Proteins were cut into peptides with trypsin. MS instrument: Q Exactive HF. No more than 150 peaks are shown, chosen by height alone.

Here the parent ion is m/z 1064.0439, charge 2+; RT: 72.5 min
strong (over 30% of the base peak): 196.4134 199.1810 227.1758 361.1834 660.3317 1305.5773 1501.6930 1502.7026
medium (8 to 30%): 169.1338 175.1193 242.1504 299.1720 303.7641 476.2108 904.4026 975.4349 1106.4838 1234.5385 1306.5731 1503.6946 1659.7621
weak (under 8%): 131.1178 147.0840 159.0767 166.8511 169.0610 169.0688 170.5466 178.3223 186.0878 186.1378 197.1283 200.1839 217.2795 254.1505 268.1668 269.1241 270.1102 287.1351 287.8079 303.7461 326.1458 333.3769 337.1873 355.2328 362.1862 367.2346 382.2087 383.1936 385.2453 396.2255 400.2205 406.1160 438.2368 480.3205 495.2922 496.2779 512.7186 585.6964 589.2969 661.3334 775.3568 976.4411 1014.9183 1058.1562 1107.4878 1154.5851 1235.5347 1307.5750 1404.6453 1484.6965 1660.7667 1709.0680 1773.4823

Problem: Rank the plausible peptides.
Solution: ILLQGTPVAQMAEDAIDGER [confident]

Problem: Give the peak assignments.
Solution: y1 (175.1193); y3 (361.1834); y4 (476.2108); y5 (589.2969); y6 (660.3317); y7 (775.3568); y8 (904.4026); y9 (975.4349); y10 (1106.4838); y11 (1234.5385); y12 (1305.5773); y13 (1404.6453); y14 (1501.6930); y16 (1659.7621); b2 (227.1758); y2-NH3 (287.1351); a2 (199.1810); internal GT (159.0767); internal PV-CO (169.1338); internal QG (186.0878); internal PV (197.1283); internal LQ (242.1504); internal PVA (268.1668); internal LQG (299.1720); internal LLQ (355.2328); internal PVAQ (396.2255); internal LQGT (400.2205); a2 iso1 (200.1839); y3 iso1 (362.1862); y6 iso1 (661.3334); y9 iso1 (976.4411); y10 iso1 (1107.4878); y11 iso1 (1235.5347); y12 iso1 (1306.5731); y12 iso2 (1307.5750); y14 iso1 (1502.7026); y14 iso2 (1503.6946); y16 iso1 (1660.7667)

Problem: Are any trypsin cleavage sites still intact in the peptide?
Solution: None were missed.

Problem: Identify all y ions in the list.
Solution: y1, y3, y4, y5, y6, y7, y8, y9, y10, y11, y12, y13, y14 and y16.